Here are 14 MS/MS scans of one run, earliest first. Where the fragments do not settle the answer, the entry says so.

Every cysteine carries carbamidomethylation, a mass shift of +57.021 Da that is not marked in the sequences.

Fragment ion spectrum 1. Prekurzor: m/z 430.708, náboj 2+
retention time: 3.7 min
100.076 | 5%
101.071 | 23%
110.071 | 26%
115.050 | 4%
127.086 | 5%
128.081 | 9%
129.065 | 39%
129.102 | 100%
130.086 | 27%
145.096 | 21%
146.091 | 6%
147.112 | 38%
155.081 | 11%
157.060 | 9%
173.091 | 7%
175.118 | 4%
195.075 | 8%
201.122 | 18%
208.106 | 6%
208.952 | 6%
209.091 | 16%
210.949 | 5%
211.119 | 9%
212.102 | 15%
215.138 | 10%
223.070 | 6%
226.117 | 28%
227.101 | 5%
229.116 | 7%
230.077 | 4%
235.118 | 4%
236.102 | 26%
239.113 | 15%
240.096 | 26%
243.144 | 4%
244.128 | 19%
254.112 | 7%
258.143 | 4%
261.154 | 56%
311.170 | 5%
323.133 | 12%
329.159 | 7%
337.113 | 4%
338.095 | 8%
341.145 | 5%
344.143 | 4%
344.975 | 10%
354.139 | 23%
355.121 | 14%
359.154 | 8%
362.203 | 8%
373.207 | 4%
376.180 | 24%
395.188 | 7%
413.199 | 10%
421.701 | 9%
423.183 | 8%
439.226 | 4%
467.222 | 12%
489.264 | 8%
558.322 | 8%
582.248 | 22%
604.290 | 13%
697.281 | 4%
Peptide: QQDIDNK
ID confidence: 95%
Lower-ranked matches: nothing close
Calculated mass: 859.4036 Da
Ions assigned: 147.112 is y1 | 261.154 is y2 | 376.180 is y3 | 489.264 is y4 | 604.290 is y5 | 129.102 is y1-H2O | 130.086 is y1-NH3 | 243.144 is y2-H2O | 244.128 is y2-NH3 | 359.154 is y3-NH3 | 239.113 is b2-H2O | 240.096 is b2-NH3 | 354.139 is b3-H2O | 355.121 is b3-NH3 | 467.222 is b4-H2O | 582.248 is b5-H2O | 697.281 is b6-NH3 | 101.071 is a1 | 421.701 is prec-H2O^2 | 344.143 is internal-DID

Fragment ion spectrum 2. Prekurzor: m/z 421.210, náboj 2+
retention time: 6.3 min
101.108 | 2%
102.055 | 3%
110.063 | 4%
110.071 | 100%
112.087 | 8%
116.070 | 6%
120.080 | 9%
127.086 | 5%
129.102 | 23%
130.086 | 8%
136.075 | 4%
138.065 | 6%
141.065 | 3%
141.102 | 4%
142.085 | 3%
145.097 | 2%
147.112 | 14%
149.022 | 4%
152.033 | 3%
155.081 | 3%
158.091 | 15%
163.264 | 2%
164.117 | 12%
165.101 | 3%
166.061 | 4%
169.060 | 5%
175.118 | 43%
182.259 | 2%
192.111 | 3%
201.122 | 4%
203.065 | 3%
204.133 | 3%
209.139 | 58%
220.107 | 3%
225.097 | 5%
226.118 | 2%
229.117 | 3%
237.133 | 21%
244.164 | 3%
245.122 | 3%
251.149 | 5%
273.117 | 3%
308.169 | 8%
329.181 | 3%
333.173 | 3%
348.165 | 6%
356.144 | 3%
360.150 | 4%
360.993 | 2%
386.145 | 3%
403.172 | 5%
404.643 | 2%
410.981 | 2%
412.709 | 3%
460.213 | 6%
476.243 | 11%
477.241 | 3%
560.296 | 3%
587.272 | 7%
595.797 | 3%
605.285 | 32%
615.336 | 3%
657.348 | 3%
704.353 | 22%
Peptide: HVEVSDR
ID confidence: 80%
Lower-ranked matches: nothing close
Ions assigned: 175.118 is y1 | 476.243 is y4 | 605.285 is y5 | 704.353 is y6 | 237.133 is b2 | 158.091 is y1-NH3 | 273.117 is y2-NH3 | 360.150 is y3-NH3 | 587.272 is y5-H2O | 348.165 is b3-H2O | 209.139 is a2 | 201.122 is internal-VE-CO | 203.065 is internal-SD | 229.117 is internal-VE | 102.055 is immonium E | 110.071 is immonium H | 112.087 is immonium R-NH3

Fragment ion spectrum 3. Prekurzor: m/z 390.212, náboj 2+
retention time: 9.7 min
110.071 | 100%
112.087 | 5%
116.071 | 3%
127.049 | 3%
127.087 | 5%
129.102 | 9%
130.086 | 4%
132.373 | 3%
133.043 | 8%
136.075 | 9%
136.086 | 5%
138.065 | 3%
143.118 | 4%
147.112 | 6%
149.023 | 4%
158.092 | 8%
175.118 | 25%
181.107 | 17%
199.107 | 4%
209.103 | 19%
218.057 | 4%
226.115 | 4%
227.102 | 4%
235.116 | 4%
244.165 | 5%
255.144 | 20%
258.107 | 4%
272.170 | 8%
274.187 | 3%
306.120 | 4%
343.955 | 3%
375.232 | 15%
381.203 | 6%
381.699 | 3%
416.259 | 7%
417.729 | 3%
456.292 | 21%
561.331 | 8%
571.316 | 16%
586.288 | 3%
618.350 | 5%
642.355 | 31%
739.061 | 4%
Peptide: HADAIPR
ID confidence: 90%
Lower-ranked matches: nothing close
Calculated mass: 778.4086 Da
Ions assigned: 175.118 is y1 | 272.170 is y2 | 456.292 is y4 | 571.316 is y5 | 642.355 is y6 | 209.103 is b2 | 158.092 is y1-NH3 | 255.144 is y2-NH3 | 306.120 is b3-H2O | 181.107 is a2 | 381.203 is prec-H2O^2 | 381.699 is prec-NH3^2 | 258.107 is internal-ADA | 110.071 is immonium H | 112.087 is immonium R-NH3

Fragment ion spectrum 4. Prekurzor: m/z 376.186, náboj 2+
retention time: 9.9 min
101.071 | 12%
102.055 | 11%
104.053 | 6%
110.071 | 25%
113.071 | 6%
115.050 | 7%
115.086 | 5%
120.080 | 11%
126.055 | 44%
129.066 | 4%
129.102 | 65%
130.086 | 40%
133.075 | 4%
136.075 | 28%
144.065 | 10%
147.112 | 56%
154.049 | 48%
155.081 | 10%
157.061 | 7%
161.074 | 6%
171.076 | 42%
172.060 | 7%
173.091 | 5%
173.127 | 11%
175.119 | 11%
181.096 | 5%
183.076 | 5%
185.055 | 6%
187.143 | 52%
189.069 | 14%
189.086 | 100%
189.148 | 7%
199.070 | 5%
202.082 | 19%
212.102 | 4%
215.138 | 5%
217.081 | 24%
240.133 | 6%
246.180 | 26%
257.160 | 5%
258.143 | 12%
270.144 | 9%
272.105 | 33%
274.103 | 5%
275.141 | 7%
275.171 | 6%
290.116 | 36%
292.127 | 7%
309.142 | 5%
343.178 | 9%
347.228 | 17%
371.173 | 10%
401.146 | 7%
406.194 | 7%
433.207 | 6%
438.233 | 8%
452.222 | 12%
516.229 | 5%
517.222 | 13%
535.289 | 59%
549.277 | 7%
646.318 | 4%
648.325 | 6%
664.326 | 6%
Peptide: SEGMTVK
ID confidence: 90%
Lower-ranked matches: nothing close
Calculated mass: 750.3582 Da
Ions assigned: 147.112 is y1 | 246.180 is y2 | 347.228 is y3 | 535.289 is y5 | 664.326 is y6 | 217.081 is b2 | 274.103 is b3 | 129.102 is y1-H2O | 130.086 is y1-NH3 | 646.318 is y6-H2O | 199.070 is b2-H2O | 189.086 is a2 | 272.105 is internal-GMT-H2O | 290.116 is internal-GMT | 102.055 is immonium E | 104.053 is immonium M

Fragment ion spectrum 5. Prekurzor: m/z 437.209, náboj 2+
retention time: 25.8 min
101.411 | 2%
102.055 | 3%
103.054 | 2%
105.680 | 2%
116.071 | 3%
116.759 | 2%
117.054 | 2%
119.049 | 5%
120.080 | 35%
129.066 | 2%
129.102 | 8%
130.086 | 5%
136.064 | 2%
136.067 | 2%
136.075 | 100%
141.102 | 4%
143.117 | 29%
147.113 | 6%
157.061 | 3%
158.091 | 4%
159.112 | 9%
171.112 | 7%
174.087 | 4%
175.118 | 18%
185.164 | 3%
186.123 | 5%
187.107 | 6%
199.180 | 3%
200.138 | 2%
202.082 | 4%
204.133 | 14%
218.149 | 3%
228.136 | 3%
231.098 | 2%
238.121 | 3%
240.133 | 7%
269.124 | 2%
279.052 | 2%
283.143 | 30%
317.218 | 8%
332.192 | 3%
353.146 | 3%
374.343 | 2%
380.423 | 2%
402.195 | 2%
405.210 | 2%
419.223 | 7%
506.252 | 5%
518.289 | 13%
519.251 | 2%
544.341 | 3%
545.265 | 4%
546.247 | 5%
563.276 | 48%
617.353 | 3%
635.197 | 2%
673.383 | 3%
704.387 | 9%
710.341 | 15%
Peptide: YFGTTER
ID confidence: 90%
Lower-ranked matches: nothing close
Calculated mass: 872.4028 Da
Ions assigned: 175.118 is y1 | 405.210 is y3 | 506.252 is y4 | 563.276 is y5 | 710.341 is y6 | 158.091 is y1-NH3 | 545.265 is y5-H2O | 546.247 is y5-NH3 | 283.143 is a2 | 231.098 is internal-TE | 102.055 is immonium E | 120.080 is immonium F | 136.075 is immonium Y

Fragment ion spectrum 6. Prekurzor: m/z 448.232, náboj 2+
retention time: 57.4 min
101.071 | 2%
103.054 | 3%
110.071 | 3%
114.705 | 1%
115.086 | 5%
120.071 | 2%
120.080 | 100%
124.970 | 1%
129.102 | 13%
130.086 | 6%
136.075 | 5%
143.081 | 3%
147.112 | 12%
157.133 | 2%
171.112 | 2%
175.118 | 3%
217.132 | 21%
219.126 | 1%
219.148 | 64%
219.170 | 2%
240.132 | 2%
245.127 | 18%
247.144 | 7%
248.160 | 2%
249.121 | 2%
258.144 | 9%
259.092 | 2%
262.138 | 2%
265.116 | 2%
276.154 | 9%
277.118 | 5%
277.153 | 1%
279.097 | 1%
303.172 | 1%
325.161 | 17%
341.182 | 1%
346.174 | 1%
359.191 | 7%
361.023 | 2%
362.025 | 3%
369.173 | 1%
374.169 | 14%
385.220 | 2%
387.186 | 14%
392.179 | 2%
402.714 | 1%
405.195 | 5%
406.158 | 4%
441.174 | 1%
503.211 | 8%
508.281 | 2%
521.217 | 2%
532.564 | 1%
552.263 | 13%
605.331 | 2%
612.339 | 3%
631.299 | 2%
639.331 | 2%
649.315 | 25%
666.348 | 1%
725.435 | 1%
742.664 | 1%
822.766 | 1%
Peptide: FVPFEEK
ID confidence: 85%
Lower-ranked matches: nothing close
Calculated mass: 894.4487 Da
Ions assigned: 147.112 is y1 | 276.154 is y2 | 405.195 is y3 | 552.263 is y4 | 649.315 is y5 | 325.161 is y5^2 | 247.144 is b2 | 129.102 is y1-H2O | 130.086 is y1-NH3 | 258.144 is y2-H2O | 387.186 is y3-H2O | 631.299 is y5-H2O | 219.148 is a2 | 217.132 is internal-PF-CO | 245.127 is internal-PF | 249.121 is internal-FE-CO | 259.092 is internal-EE | 277.118 is internal-FE | 374.169 is internal-PFE | 406.158 is internal-FEE | 503.211 is internal-PFEE | 120.080 is immonium F

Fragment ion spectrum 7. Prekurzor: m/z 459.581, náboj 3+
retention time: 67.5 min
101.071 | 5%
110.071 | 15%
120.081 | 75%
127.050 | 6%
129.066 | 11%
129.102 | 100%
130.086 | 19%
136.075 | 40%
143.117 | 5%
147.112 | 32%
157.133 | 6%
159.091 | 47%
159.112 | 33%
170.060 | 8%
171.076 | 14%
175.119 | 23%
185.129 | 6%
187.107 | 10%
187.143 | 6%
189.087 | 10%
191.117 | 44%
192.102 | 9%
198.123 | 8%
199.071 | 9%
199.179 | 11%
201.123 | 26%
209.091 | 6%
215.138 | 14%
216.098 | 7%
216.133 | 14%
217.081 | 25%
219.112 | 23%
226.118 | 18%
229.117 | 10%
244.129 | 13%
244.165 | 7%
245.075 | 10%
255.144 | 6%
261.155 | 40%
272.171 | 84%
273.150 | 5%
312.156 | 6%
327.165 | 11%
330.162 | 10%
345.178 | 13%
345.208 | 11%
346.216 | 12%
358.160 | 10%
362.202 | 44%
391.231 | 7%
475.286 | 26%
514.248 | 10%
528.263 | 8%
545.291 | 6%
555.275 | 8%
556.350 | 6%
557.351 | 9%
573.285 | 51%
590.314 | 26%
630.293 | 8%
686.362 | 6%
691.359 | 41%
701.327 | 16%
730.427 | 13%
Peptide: none found

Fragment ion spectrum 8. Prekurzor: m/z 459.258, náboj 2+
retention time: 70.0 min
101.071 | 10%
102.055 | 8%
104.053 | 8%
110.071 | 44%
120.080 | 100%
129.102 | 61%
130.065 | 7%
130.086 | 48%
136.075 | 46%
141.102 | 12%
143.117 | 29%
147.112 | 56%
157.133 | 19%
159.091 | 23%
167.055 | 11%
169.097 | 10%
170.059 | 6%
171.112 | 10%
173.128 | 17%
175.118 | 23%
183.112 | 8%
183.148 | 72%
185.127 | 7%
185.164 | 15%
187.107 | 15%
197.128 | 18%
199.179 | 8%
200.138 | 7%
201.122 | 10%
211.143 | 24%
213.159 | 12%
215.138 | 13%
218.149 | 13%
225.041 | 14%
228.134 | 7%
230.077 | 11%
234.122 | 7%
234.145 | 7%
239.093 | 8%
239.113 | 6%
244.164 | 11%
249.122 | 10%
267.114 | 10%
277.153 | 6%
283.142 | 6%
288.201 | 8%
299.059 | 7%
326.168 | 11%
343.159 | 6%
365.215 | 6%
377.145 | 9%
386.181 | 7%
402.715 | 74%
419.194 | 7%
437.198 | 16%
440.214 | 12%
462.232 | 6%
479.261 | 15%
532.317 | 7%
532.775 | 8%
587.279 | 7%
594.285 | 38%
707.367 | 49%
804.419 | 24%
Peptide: LPLDNFAK
ID confidence: 99%
Lower-ranked matches: nothing close
Calculated mass: 916.5018 Da
Ions assigned: 147.112 is y1 | 218.149 is y2 | 365.215 is y3 | 479.261 is y4 | 594.285 is y5 | 707.367 is y6 | 804.419 is y7 | 402.715 is y7^2 | 211.143 is b2 | 129.102 is y1-H2O | 130.086 is y1-NH3 | 200.138 is y2-H2O | 201.122 is y2-NH3 | 462.232 is y4-NH3 | 183.148 is a2 | 230.077 is internal-DN | 326.168 is internal-PLD | 343.159 is internal-LDN | 377.145 is internal-DNF | 440.214 is internal-PLDN | 587.279 is internal-PLDNF | 120.080 is immonium F

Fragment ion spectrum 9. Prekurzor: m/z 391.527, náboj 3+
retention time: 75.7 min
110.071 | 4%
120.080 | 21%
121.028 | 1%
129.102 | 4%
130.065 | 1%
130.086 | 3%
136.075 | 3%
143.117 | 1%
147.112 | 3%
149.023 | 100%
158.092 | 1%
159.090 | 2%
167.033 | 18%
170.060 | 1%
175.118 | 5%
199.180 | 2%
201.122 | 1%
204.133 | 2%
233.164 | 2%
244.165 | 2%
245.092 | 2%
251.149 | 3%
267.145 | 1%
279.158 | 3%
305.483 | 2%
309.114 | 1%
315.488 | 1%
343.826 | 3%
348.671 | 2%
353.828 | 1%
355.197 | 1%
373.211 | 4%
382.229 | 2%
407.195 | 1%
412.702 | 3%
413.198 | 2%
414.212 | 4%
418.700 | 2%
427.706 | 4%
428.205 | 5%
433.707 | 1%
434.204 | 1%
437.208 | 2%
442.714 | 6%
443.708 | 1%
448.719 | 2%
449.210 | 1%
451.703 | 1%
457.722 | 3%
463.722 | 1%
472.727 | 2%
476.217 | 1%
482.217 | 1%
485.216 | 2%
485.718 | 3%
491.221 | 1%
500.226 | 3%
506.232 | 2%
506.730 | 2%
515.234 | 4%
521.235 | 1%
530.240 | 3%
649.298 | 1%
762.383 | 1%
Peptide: unknown

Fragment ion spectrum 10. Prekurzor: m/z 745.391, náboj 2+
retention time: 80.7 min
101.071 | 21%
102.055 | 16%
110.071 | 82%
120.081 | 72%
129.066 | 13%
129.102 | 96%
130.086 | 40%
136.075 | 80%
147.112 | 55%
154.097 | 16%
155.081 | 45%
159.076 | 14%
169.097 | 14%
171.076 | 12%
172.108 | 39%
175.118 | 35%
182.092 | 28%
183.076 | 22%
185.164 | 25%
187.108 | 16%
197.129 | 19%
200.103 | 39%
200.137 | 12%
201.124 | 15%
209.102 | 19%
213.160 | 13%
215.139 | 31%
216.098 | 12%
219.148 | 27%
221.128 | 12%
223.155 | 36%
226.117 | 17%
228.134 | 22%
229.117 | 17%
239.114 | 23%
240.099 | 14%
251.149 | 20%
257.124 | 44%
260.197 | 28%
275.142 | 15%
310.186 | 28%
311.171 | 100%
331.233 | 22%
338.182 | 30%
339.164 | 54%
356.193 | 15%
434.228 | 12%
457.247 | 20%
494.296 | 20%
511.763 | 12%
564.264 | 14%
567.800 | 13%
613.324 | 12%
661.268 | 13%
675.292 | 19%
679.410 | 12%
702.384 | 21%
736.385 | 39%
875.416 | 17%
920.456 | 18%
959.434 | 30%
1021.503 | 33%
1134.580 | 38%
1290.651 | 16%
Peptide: unassigned

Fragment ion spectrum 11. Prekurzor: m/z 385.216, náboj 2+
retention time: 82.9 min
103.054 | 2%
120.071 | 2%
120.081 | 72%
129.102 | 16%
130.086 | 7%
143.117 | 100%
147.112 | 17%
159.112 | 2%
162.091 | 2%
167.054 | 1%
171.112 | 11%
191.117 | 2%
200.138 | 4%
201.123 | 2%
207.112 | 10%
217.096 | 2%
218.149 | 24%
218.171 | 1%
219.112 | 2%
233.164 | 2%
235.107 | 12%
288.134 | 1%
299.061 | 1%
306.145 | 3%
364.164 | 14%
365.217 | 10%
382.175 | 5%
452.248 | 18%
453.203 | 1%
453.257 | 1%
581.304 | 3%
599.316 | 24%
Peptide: GLFSFAK
ID confidence: 95%
Lower-ranked matches: nothing close
Calculated mass: 768.4170 Da
Ions assigned: 147.112 is y1 | 218.149 is y2 | 365.217 is y3 | 452.248 is y4 | 599.316 is y5 | 171.112 is b2 | 129.102 is y1-H2O | 130.086 is y1-NH3 | 200.138 is y2-H2O | 201.123 is y2-NH3 | 581.304 is y5-H2O | 143.117 is a2 | 191.117 is internal-FA-CO | 207.112 is internal-FS-CO | 217.096 is internal-FS-H2O | 219.112 is internal-FA | 235.107 is internal-FS | 288.134 is internal-SFA-H2O | 306.145 is internal-SFA | 364.164 is internal-FSF-H2O | 382.175 is internal-FSF | 120.081 is immonium F

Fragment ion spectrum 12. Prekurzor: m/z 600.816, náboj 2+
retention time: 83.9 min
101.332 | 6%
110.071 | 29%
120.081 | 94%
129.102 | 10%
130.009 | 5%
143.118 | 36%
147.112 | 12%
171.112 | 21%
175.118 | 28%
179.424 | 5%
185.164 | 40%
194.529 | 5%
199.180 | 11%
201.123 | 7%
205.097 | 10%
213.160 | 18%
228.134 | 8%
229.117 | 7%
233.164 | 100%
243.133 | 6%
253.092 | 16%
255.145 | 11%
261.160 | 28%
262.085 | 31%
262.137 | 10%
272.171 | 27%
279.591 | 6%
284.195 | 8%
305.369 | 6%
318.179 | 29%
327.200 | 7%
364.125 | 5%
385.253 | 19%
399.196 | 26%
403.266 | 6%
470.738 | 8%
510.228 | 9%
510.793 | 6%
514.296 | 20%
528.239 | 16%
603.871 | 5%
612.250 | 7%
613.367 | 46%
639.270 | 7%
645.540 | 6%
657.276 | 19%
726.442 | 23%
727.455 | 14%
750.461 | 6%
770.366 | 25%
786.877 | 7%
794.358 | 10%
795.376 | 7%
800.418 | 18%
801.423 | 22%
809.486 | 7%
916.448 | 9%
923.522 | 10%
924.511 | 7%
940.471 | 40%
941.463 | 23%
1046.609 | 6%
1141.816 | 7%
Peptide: no confident match

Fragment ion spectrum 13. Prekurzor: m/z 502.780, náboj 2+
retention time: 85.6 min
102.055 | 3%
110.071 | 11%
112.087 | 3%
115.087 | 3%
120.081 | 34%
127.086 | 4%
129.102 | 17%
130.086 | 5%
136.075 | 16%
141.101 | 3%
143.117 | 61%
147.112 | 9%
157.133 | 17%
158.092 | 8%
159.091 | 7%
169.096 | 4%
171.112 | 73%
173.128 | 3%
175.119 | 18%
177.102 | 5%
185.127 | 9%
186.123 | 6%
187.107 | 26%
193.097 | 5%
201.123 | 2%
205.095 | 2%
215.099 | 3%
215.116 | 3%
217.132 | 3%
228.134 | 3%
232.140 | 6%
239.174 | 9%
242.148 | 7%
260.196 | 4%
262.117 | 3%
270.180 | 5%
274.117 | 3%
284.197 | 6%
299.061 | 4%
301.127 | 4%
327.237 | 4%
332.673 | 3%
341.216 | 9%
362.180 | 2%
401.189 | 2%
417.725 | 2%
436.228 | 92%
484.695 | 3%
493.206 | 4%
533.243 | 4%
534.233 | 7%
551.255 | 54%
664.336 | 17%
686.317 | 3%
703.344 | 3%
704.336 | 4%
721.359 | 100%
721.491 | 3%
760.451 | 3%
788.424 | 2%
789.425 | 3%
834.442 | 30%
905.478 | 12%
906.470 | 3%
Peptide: (+42.01)-KILGDGFGR
ID confidence: 20%
Lower-ranked matches: (+42.01)-KILDGGFGR 20%
The peaks leave doubt about the order of one residue pair.
Ions assigned, assuming the first: 175.119 is y1 | 232.140 is y2 | 436.228 is y4 | 551.255 is y5 | 721.359 is y7 | 834.442 is y8 | 417.725 is y8^2 | 171.112 is b1 | 284.197 is b2 | 158.092 is y1-NH3 | 215.116 is y2-NH3 | 362.180 is y3-NH3 | 533.243 is y5-H2O | 534.233 is y5-NH3 | 703.344 is y7-H2O | 704.336 is y7-NH3 | 143.117 is a1 | 177.102 is internal-GF-CO | 205.095 is internal-GF | 262.117 is internal-GFG | 112.087 is immonium R-NH3 | 120.081 is immonium F

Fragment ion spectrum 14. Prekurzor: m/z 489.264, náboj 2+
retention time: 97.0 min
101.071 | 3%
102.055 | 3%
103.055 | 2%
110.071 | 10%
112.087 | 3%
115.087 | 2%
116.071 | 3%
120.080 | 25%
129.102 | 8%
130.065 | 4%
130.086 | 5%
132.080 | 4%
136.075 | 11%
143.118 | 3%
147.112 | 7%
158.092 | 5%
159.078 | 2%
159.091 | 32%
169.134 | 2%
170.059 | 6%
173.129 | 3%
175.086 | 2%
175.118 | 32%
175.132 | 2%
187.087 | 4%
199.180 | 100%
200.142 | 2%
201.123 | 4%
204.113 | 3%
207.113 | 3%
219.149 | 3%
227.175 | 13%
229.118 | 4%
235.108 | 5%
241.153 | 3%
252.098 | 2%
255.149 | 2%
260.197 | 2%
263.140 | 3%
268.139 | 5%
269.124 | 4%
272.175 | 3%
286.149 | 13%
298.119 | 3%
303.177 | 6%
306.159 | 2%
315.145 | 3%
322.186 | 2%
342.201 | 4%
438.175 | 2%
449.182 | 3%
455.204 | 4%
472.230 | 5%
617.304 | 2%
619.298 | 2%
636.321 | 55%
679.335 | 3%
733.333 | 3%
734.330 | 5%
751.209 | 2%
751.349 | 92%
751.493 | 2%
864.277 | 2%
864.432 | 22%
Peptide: IIDFWQR
ID confidence: 70%
Lower-ranked matches: nothing close
Ions assigned: 175.118 is y1 | 303.177 is y2 | 636.321 is y4 | 751.349 is y5 | 864.432 is y6 | 227.175 is b2 | 342.201 is b3 | 158.092 is y1-NH3 | 286.149 is y2-NH3 | 472.230 is y3-NH3 | 619.298 is y4-NH3 | 733.333 is y5-H2O | 199.180 is a2 | 201.123 is internal-ID-CO | 229.118 is internal-ID | 315.145 is internal-WQ | 449.182 is internal-DFW | 101.071 is immonium Q | 112.087 is immonium R-NH3 | 120.080 is immonium F | 159.091 is immonium W

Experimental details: The proteins were cleaved with trypsin. Fragment spectra were generated by HCD and measured on Q Exactive.